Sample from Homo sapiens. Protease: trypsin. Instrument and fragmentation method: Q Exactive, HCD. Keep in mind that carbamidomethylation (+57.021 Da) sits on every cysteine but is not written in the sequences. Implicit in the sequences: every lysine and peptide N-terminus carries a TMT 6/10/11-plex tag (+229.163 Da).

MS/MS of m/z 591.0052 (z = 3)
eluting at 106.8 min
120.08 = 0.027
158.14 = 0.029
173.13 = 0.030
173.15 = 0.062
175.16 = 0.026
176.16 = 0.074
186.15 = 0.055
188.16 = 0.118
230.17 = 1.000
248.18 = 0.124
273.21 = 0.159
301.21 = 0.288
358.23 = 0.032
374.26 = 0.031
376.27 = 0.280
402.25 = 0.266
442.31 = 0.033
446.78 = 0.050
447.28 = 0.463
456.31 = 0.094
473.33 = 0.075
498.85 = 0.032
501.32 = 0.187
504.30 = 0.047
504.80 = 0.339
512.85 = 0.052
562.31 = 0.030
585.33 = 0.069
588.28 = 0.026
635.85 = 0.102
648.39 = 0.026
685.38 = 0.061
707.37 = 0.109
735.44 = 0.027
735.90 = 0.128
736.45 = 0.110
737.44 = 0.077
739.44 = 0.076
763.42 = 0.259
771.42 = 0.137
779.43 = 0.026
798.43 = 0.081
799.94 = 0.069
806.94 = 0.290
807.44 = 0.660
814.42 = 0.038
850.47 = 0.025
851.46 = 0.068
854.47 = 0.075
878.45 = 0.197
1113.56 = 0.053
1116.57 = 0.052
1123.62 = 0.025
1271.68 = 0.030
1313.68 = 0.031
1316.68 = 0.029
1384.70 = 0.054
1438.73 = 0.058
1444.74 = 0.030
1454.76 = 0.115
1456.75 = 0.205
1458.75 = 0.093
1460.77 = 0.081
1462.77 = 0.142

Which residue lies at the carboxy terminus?
The residue is lysine (K).

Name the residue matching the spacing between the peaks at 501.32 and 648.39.
Measured gap 147.07 versus residue mass 147.07: a match to phenylalanine (F).

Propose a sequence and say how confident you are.
ATVFDDCKK
Confidence in the match: firm, 99%

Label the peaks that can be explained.
F immonium at 120.08; intact tag at 230.17; a1 at 273.21; b1 at 301.21; a2 at 374.26; y1 at 376.27; b2 at 402.25; y3 2+ at 447.28; a3 at 473.33; b3 at 501.32; y4 2+ at 504.80; y5 2+ at 562.31; precursor-NH3 3+ at 585.33; y6 2+ at 635.85; b4 at 648.39; y7 2+ at 685.38; y8 2+ at 735.90; b5 at 763.42; b6 at 878.45; y5 at 1123.62

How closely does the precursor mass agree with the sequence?
The error is -0.9 ppm, given a calculated m/z of 591.0058.

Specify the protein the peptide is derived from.
Syntaxin-binding protein 3 (STXBP3, O00186), residues 20 to 28.